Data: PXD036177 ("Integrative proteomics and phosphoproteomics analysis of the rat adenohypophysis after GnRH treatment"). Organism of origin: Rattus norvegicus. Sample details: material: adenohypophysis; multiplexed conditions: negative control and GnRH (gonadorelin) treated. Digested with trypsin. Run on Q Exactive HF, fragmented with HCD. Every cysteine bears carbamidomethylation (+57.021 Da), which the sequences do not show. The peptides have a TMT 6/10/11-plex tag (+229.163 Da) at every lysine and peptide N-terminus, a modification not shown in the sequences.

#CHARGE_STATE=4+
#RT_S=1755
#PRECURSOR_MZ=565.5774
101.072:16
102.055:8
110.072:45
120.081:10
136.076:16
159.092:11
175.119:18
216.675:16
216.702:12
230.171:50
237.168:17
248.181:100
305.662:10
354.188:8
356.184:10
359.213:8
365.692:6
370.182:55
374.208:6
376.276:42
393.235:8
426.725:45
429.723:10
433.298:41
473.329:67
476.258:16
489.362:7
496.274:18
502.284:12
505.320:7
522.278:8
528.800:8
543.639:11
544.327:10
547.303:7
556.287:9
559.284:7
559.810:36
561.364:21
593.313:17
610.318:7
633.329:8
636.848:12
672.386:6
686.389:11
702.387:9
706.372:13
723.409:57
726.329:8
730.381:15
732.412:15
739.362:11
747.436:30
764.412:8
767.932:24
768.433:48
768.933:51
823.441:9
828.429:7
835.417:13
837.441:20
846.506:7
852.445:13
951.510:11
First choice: EATDDKPGVSSQLPK [0.99]
Molecular formula: C90[13C]12H170N21[15N]3O32
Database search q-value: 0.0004
Protein match: Zinc finger and BTB domain containing 21 (Zbtb21, A0A8I5ZPL5)
Residues: 278-292
Protein's organism: Rattus norvegicus
Precursor neutral mass: 2258.280 Da
Fragment ions:
101.072: imm(Q)
102.055: imm(E)
230.171: intact tag
237.168: y_2^2
359.213: b_1
376.276: y_1
473.329: y_2
559.810: b_6^2
636.848: b_8^2
764.412: b_11-H2O^2
828.429: b_12-H2O^2
837.441: b_12^2